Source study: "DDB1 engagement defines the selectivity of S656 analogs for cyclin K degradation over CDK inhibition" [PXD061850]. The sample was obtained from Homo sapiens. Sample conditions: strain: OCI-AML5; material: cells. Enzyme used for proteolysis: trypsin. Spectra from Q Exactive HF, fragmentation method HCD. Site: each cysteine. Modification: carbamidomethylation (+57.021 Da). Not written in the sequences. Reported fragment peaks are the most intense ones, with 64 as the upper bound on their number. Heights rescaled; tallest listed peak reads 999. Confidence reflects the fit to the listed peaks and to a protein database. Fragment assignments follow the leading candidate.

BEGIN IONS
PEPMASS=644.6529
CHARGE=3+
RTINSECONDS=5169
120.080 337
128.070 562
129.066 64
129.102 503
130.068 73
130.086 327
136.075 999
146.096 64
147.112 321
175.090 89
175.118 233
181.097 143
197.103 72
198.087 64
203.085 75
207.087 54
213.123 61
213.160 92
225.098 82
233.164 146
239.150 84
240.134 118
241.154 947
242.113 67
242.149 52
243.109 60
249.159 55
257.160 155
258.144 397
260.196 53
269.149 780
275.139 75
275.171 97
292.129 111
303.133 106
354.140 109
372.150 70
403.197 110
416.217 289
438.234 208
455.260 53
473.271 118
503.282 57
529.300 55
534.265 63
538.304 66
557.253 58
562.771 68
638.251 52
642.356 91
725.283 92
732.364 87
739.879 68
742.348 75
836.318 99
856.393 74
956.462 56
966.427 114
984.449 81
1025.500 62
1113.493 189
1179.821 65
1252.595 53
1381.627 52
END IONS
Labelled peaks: 147.11 = y1, 275.17 = y2, 438.23 = y3, 269.15 = b2, 416.22 = b3, 529.30 = b4, 562.77 = b9^2+, 1252.60 = b10, 1381.63 = b11, 129.10 = y1-H2O, 130.09 = y1-NH3, 257.16 = y2-H2O, 258.14 = y2-NH3, 241.15 = a2, 197.10 = int SH-CO, 207.09 = int SH-H2O, 225.10 = int SH, 242.15 = int LQ, 243.11 = int NQ, 292.13 = int YQ, 354.14 = int SHE, 372.15 = int ENQ, 120.08 = immonium F, 136.08 = immonium Y
Rank 1: (+26)-IEFLQSHENQEIYQK 85%
Modifications: an acetaldehyde adduct on the N-terminus | Cleavages seen: 9 of 14 | Observed mass: 1930.937 Da